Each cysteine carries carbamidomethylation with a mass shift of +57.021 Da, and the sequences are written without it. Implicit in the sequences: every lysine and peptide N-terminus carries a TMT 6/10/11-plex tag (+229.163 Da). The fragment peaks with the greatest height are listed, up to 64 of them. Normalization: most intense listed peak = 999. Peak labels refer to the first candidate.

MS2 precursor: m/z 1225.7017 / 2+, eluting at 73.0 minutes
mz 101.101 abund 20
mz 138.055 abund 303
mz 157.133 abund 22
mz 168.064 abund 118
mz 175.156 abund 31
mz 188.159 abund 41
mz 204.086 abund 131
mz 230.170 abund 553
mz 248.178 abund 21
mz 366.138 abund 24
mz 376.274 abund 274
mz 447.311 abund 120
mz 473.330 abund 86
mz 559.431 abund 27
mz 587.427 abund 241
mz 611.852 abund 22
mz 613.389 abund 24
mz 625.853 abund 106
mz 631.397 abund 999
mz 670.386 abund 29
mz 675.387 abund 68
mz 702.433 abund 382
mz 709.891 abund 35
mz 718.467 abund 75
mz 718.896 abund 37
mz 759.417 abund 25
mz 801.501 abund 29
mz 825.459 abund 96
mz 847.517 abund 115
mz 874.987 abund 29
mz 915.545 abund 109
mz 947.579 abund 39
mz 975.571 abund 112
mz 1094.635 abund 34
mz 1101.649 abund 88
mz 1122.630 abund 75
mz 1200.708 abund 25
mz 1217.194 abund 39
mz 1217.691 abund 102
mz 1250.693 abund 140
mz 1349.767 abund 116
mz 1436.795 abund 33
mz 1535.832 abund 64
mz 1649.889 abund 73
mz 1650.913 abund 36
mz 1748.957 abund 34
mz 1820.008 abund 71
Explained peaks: 230.170 [tag ion]; 376.274 [y1]; 447.311 [y2]; 559.431 [a1]; 587.427 [b1]; 613.389 [y4-18]; 631.397 [y4]; 702.433 [y5]; 709.891 [b8-18^2]; 718.467 [b2]; 718.896 [b8^2]; 759.417 [b9-18^2]; 801.501 [y6]; 825.459 [b10^2]; 847.517 [b3]; 874.987 [b11^2]; 915.545 [y7]; 947.579 [a4]; 975.571 [b4]; 1094.635 [a5]; 1101.649 [y9]; 1122.630 [b5]; 1200.708 [y10]; 1217.194 [prec-17^2]; 1217.691 [prec-17^2 M+1]; 1250.693 [b6]; 1349.767 [b7]; 1436.795 [b8]; 1649.889 [b10]; 1748.957 [b11]; 1820.008 [b12]
Best hit: KMEQFQVSVNVAPSAK
Probability: 99%
Molecular formula: C101[13C]12H187N24[15N]3O30S; Backbone bonds with an ion: 14 of 15; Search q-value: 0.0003; Precursor neutral mass: 2449.389 Da; Order taken from the database: P13-S14

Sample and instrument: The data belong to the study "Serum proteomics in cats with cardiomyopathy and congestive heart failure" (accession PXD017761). The specimen is from Felis catus. Proteins were cut into peptides with trypsin. What were the spectra measured on? Q Exactive.